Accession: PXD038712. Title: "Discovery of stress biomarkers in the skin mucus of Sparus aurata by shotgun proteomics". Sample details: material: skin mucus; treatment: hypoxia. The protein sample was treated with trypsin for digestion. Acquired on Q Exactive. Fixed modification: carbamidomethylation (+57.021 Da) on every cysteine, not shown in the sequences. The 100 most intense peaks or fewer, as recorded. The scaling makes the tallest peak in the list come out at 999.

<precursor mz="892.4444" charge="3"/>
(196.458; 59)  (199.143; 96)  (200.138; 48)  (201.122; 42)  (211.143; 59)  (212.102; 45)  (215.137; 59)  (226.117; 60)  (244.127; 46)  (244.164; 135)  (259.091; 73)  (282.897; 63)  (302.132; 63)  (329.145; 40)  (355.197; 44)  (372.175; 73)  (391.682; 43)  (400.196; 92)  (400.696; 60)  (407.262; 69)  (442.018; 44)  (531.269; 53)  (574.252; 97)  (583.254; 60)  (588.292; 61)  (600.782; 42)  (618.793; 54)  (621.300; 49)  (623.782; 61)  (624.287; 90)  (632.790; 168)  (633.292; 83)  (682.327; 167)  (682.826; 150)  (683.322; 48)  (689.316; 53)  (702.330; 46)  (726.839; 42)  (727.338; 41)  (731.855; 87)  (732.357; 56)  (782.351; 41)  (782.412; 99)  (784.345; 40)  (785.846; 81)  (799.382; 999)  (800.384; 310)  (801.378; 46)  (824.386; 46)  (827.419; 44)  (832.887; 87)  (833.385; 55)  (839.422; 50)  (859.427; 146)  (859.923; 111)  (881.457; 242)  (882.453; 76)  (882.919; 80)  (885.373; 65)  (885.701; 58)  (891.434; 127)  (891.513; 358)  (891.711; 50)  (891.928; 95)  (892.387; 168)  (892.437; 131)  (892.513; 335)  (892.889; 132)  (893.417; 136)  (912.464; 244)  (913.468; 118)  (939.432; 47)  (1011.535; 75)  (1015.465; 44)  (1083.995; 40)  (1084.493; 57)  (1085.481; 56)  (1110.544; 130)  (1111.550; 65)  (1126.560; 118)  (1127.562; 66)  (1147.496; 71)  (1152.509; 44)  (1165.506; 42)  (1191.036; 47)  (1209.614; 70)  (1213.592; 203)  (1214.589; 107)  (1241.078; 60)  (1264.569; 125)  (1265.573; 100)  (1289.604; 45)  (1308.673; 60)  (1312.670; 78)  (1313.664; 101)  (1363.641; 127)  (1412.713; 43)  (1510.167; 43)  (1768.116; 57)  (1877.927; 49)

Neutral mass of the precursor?
2674.311 Da, which is the difference m/z − 1.00728 multiplied by 3.

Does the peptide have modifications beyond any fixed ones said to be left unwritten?
No, nothing to report.

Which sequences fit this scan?
DKPHPDTGDTTVVVSDVLPNGPAMGR 99%

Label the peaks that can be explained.
- 199.143: int VV
- 201.122: int TV
- 211.143: int LP
- 212.102: int PN
- 226.117: b2-H2O
- 244.127: b2
- 302.132: int VSD
- 391.682: y8-NH3^2
- 400.196: y8^2
- 400.696: y8^2 iso1
- 531.269: y5
- 574.252: b11-H2O^2
- 583.254: b11^2
- 588.292: y6
- 623.782: b12-H2O^2
- 624.287: b12-H2O^2 iso1
- 632.790: b12^2
- 633.292: b12^2 iso1
- 682.327: b13^2
- 682.826: b13^2 iso1
- 683.322: b13^2 iso2
- 702.330: y7
- 731.855: b14^2
- 732.357: b14^2 iso1
- 782.351: y8-NH3
- 799.382: y8
- 800.384: y8 iso1
- 832.887: b16^2
- 833.385: b16^2 iso1
- 892.437: prec^3
- 912.464: y9
- 913.468: y9 iso1
- 1011.535: y10
- 1126.560: y11
- 1127.562: y11 iso1
- 1147.496: b11-H2O
- 1165.506: b11
- 1213.592: y12
- 1214.589: y12 iso1
- 1264.569: b12
- 1265.573: b12 iso1
- 1312.670: y13
- 1313.664: y13 iso1
- 1363.641: b13

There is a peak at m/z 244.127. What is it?
Assignment for m/z 244.127: b2, i.e. the first 2 residues (DK), charge 1+.

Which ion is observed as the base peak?
m/z 799.382 corresponds to y8, i.e. the last 8 residues (PNGPAMGR), charge 1+.

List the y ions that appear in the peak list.
y5, y6, y7, y8, y9, y10, y11, y12 and y13.